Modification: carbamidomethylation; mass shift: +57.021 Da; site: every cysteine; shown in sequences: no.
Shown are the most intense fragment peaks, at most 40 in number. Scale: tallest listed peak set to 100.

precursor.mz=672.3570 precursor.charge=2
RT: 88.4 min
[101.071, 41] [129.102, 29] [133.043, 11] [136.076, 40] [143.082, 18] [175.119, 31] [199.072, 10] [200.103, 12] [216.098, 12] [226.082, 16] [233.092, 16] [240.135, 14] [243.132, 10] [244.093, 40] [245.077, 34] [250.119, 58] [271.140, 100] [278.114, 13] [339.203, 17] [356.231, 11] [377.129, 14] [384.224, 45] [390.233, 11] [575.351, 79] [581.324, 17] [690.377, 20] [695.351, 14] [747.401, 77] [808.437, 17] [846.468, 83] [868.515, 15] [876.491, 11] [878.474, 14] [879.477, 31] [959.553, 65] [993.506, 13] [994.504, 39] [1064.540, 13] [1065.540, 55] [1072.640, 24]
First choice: EKLEVVLGVNED
Confidence: tentative
Measured neutral mass: 1342.699 Da
Marked peaks:
b2-H2O: 240.135
y2-H2O: 245.077
y3: 377.129
b5-H2O: 581.324
b8: 868.515

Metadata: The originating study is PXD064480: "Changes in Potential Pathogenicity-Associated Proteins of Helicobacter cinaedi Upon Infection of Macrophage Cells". Sample origin: Helicobacter cinaedi CCUG 18818 = ATCC BAA-847. Conditions of this sample: strain: ATCC BAA-847. Proteolysis: trypsin. The experiment used Q Exactive HF as its mass spectrometer.